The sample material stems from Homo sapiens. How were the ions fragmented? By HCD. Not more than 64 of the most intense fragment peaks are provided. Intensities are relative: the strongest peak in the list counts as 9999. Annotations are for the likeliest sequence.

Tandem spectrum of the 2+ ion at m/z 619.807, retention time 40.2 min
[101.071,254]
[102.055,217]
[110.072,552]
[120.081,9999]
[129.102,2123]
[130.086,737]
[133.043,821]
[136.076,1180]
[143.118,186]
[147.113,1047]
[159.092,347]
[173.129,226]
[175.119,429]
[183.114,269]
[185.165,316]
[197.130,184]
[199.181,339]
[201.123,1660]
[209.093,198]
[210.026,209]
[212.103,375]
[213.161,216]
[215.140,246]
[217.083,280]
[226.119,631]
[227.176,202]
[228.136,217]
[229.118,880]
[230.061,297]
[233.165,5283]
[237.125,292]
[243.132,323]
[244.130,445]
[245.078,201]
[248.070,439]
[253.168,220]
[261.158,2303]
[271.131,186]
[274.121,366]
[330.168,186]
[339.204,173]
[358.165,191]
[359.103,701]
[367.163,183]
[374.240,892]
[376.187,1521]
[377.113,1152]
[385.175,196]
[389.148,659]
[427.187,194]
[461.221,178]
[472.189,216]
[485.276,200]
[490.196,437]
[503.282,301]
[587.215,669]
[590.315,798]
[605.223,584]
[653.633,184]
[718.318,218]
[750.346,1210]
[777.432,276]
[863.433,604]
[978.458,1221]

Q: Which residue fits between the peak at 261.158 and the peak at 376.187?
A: A difference of 115.029 is observed; it matches aspartate (D), residue mass 115.027.

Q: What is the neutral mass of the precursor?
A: 1237.599 Da, from (m/z − 1.00728) × 2.

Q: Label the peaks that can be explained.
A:
- y1 +K, 147.113
- y3 +LN, 374.240
- y4 +E, 503.282
- y5 +S, 590.315
- y6 +C(+57.02), 750.346
- y7 +I, 863.433
- b2 +FL, 261.158
- b3 +D, 376.187
- b8, 978.458
- y1-H2O, 129.102
- y1-NH3, 130.086
- y2-NH3, 244.130
- y4-H2O, 485.276
- y6-NH3(2+), 367.163
- b6-H2O, 718.318
- a2, 233.165
- int. LD-CO, 201.123
- int. SE, 217.083
- int. LN, 228.136
- int. LD, 229.118
- int. C(+57.02)S-H2O, 230.061
- int. C(+57.02)S, 248.070
- int. IC(+57.02), 274.121
- int. SEL, 330.168
- int. C(+57.02)SE-H2O, 359.103
- int. C(+57.02)SE, 377.113
- int. DIC(+57.02), 389.148
- int. IC(+57.02)SE, 490.196
- immonium E, 102.055
- immonium F, 120.081
- immonium C(cam), 133.043

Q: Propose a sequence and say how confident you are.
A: FLDIC(+57.02)SELNK
Conf.: almost certain
Other candidates: none found